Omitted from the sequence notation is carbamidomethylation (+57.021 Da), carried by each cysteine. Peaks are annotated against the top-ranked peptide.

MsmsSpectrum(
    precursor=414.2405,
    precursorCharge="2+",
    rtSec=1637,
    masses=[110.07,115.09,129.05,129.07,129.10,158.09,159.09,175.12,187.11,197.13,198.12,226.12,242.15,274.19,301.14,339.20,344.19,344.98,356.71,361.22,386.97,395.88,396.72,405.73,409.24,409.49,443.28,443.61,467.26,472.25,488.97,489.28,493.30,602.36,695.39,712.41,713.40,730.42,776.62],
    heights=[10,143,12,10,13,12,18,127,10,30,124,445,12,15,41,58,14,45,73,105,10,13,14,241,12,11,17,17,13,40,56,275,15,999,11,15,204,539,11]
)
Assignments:
175.12	y1 +R
274.19	y2 +V
361.22	y3 +S
489.28	y4 +Q
602.36	y5 +L
730.42	y6 +Q
226.12	b2 +PQ
339.20	b3 +L
467.26	b4 +Q
158.09	y1-NH3
344.19	y3-NH3
472.25	y4-NH3
712.41	y6-H2O
713.40	y6-NH3
356.71	y6-H2O++
198.12	a2
405.73	p-NH3++
187.11	int. SV
242.15	int. QL
Top hit: PQLQSVR
Probability correct: 0.99
PTMs: none | Chemical formula: C35H62N12O11 | Monoisotopic mass: 826.4661 Da | Mass error: +0.4 ppm | Protein match: Beta-crystallin B3 (CRYBB3, P26998) | Organism: Homo sapiens | Precursor neutral mass: 826.466 Da | Residues the ladder does not order: none

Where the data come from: Taxon: Homo sapiens. Fragment ions were generated by HCD.